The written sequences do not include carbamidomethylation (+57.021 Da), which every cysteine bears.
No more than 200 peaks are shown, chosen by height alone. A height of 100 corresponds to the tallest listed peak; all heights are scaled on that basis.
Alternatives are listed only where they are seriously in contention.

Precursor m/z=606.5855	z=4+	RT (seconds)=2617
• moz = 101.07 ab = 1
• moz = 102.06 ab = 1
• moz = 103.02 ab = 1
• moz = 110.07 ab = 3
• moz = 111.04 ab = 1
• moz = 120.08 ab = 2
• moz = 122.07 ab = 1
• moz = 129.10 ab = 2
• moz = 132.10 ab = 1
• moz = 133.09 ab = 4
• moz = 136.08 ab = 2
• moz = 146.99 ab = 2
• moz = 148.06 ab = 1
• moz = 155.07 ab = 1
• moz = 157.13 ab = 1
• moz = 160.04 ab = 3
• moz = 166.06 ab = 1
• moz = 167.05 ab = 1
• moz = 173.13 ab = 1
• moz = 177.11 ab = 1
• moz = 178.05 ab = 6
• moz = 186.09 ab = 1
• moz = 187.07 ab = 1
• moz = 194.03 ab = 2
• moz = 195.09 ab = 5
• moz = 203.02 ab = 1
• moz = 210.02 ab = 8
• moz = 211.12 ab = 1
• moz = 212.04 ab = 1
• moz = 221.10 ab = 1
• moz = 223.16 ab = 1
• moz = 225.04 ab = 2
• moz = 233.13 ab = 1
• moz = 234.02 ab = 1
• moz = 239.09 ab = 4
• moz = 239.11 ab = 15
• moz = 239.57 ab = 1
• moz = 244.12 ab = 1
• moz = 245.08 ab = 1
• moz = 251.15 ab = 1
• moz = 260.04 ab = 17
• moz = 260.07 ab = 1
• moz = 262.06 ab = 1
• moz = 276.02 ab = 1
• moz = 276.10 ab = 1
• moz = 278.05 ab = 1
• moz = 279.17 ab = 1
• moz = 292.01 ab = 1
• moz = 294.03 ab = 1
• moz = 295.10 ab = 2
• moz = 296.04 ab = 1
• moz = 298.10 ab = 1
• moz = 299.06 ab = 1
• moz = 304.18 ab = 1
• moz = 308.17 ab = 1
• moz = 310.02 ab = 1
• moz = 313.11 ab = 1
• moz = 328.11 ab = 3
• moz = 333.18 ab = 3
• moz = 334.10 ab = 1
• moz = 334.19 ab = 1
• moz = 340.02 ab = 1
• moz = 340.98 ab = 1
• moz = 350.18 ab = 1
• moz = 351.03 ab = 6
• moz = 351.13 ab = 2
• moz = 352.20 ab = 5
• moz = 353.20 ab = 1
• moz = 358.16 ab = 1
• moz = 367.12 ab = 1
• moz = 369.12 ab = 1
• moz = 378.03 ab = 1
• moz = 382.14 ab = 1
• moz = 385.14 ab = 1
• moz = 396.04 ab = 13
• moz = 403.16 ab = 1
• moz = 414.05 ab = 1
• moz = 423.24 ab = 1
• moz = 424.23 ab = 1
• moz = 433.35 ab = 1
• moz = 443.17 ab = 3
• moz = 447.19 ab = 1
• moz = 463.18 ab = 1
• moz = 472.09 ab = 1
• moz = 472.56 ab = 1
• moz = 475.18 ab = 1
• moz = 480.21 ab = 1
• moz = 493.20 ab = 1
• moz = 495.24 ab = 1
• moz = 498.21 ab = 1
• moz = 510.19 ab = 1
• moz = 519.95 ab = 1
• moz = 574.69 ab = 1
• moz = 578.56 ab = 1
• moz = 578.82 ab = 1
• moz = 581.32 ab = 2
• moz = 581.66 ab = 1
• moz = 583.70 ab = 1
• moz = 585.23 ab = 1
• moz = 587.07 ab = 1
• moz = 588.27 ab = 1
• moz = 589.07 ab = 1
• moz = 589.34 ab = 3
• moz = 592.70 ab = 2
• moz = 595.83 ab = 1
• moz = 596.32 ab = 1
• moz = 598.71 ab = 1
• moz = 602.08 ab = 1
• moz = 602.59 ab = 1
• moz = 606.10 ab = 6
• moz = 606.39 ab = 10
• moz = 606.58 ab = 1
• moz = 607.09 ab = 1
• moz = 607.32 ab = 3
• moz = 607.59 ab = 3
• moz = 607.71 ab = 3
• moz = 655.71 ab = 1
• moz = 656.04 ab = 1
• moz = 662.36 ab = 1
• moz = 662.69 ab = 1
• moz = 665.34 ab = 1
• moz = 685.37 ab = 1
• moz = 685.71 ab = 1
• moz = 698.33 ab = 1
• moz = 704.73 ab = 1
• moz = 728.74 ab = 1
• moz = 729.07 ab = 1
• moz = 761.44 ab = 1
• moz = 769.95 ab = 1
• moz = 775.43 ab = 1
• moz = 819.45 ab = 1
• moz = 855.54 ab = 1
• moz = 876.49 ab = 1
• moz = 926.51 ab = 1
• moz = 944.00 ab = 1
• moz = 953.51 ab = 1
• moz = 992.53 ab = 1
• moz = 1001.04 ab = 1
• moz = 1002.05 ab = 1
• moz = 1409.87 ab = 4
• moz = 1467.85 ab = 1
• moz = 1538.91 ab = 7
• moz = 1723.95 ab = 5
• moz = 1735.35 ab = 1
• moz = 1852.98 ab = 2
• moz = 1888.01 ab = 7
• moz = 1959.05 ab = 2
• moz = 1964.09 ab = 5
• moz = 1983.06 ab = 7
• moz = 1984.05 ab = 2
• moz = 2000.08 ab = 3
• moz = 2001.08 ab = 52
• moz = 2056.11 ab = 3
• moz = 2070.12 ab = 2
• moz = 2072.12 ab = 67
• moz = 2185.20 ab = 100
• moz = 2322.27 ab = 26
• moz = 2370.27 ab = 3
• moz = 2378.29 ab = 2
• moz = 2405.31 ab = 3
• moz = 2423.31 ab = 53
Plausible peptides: {"THLAPYSDELRQRLAARLEAL": "good"}
Mods: none
Molecular formula: C106H175N33O32
Precursor mass error: +2.0 ppm
Share of listed intensity explained: 64%
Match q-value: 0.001
Source protein: Apolipoprotein A-I (APOA1, P02647)
Protein positions: 185-205
Organism: Homo sapiens
Fragment matches: 132.10 = y1; 1409.87 = y12; 1538.91 = y13; 2001.08 = y17; 1001.04 = y17++; 2072.12 = y18; 2185.20 = y19; 2322.27 = y20; 581.32 = y20++++; 239.11 = b2; 352.20 = b3; 423.24 = b4; 761.44 = y13-NH3++; 1723.95 = y15-NH3; 944.00 = y16-NH3++; 1983.06 = y17-H2O; 992.53 = y17-NH3++; 221.10 = b2-H2O; 334.19 = b3-H2O; 665.34 = b6-H2O; 211.12 = a2; 602.08 = precursor-H2O++++; 606.58 = precursor++++; 2423.31 = precursor; 223.16 = internal HL-CO; 245.08 = internal DE; 251.15 = internal HL; 358.16 = internal DEL; 463.18 = internal PYSD; 101.07 = immonium Q; 102.06 = immonium E; 110.07 = immonium H; 136.08 = immonium Y; 353.20 = b3 13C; 1984.05 = y17-H2O 13C

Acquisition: Sample: Homo sapiens. Sample details: material: serum. No digest: the peptides were measured without adding a protease. MS instrument: Q Exactive.